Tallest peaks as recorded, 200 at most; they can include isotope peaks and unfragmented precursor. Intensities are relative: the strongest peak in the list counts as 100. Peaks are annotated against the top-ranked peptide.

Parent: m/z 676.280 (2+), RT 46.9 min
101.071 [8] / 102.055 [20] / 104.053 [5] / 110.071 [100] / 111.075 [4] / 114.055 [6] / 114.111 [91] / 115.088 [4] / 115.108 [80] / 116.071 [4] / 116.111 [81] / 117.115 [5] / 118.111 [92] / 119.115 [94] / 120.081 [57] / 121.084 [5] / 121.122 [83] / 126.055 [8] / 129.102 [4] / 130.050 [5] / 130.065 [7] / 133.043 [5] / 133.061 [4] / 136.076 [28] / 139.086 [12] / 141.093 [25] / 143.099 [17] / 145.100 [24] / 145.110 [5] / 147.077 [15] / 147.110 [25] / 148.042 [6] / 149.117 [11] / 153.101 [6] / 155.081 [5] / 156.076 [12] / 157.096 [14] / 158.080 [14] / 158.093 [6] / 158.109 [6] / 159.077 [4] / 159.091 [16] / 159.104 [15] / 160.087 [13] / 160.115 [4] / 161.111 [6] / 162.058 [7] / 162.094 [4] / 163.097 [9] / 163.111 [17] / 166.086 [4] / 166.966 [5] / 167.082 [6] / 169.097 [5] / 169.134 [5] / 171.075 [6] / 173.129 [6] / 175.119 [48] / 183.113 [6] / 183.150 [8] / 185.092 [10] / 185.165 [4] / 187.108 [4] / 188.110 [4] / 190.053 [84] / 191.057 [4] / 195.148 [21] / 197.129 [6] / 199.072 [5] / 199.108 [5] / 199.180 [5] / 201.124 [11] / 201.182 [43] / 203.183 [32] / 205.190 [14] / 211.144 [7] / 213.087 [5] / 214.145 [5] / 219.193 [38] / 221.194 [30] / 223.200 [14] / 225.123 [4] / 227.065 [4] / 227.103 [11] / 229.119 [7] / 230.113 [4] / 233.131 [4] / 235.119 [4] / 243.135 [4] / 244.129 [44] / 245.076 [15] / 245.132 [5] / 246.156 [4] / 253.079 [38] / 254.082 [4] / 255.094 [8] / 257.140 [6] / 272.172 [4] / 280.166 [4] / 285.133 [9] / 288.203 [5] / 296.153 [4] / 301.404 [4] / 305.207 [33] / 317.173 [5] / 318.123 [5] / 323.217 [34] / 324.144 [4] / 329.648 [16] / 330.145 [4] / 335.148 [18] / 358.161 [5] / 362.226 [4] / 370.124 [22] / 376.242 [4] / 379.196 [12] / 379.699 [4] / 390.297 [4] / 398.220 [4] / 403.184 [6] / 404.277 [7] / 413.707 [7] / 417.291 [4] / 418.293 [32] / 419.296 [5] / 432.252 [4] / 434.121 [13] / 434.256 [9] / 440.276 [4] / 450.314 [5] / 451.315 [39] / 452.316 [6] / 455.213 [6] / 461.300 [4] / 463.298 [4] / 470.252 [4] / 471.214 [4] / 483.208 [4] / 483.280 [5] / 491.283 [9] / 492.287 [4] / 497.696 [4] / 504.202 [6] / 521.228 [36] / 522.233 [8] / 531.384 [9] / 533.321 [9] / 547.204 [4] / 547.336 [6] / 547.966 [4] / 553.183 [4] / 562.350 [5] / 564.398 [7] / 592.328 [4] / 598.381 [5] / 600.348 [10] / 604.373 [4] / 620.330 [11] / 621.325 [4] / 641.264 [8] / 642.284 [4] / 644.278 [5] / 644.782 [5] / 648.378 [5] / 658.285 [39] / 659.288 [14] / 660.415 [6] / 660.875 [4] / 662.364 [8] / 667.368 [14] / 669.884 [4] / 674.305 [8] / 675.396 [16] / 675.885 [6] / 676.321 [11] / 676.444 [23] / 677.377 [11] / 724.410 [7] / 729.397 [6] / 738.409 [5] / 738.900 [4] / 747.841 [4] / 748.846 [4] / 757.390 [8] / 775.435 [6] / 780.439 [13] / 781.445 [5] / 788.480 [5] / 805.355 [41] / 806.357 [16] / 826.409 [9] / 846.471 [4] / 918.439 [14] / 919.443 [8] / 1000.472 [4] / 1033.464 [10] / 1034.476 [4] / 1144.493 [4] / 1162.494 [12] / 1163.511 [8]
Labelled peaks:
102.055 imm. E
104.053 imm. M
110.071 imm. H
111.075 imm. H 13C
114.111 reporter ion
115.108 reporter ion
116.111 reporter ion
117.115 reporter ion
118.111 reporter ion
119.115 reporter ion
121.122 reporter ion
133.043 imm. C(cam)
158.093 y1-NH3
159.091 imm. W
162.058 a1
175.119 y1
190.053 b1
191.057 b1 13C
318.123 y2-NH3
329.648 y4²⁺
335.148 y2
358.161 int(EDI)
370.124 b3-CH4SO
398.220 int(IFH)
403.184 y5²⁺
434.121 b3
471.214 int(FHW)
483.208 b4-CH4SO
504.202 y3-NH3
521.228 y3
522.233 y3 13C
547.204 b4
641.264 y4-NH3
644.278 precursor-CH4SO²⁺
644.782 precursor-CH4SO²⁺ 13C
658.285 y4
659.288 y4 13C
805.355 y5
806.357 y5 13C
918.439 y6
919.443 y6 13C
1033.464 y7
1034.476 y7 13C
1144.493 y8-H2O
1162.494 y8
Putative peptide: [Acetyl]-M[Oxidation]EDIFHWC[Carbamidomethyl]R
Estimated confidence: confident, 99%
Alternatives: none
Modifications: acetylation on the N-terminus, oxidation on M1 and carbamidomethylation on C8 | Theoretical neutral mass: 1350.5485 Da | Intensity explained: 44% | Protein's organism: Penaeus vannamei | Measured neutral mass: 1350.545 Da | Order not shown by the fragments: none

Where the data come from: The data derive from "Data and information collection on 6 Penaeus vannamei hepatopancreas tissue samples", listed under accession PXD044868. The biological material was derived from Penaeus vannamei. Conditions of this sample: material: hepatopancreas; treatment: white spot syndrome virus infection; time: 12 h post infection. Peptides were generated by digestion with trypsin. MS instrument: Q Exactive HF.